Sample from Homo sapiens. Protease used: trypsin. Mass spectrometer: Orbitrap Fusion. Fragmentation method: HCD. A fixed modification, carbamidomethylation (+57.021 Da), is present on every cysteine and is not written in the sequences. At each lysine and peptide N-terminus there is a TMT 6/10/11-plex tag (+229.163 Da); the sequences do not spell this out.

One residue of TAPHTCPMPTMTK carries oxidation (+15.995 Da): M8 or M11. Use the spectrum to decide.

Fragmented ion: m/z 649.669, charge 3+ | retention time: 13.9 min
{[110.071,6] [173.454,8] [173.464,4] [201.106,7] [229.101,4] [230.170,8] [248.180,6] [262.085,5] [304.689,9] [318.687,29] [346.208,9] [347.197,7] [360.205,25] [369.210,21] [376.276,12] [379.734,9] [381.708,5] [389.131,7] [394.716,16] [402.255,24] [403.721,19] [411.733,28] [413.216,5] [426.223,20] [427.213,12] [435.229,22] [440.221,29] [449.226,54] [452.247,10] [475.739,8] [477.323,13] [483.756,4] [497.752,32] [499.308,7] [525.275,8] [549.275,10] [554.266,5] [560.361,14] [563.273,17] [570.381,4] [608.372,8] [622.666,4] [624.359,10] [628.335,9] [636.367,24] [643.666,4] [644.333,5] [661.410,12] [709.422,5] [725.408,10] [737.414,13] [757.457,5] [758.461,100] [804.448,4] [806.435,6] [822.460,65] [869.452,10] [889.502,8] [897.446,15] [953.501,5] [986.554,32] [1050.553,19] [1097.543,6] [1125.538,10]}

M11 carries the modification: TAPHTCPMPTM(ox)TK. A modification at M11 accounts for y5++ at 411.733, b8++ at 563.273 and y5 at 822.460, whereas one at M8 does not.

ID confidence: 0.99
Fragment annotation:
ion	m/z
imm. H	110.07
int(PM-CO)	201.11
int(PM)	229.10
tag ion	230.17
int(TC)	262.09
b4++	318.69
b5-H2O++	360.21
b5++	369.21
y1	376.28
y5-CH4SO++	379.73
int(CPM)	389.13
b2	402.26
y5++	411.73
b6-H2O++	440.22
b6++	449.23
y2	477.32
b7++	497.75
b3	499.31
b8-H2O++	554.27
y3-CH4SO	560.36
b8++	563.27
a4	608.37
y3	624.36
precursor-CH4SO+++	628.34
b4	636.37
precursor-H2O+++	643.67
y4-CH4SO	661.41
a5	709.42
y4	725.41
b5	737.41
y5-CH4SO	758.46
y5-H2O	804.45
y5	822.46
a6	869.45
y6-CH4SO	889.50
b6	897.45
y6	953.50
y7-CH4SO	986.55
y7	1050.55
a8	1097.54
b8	1125.54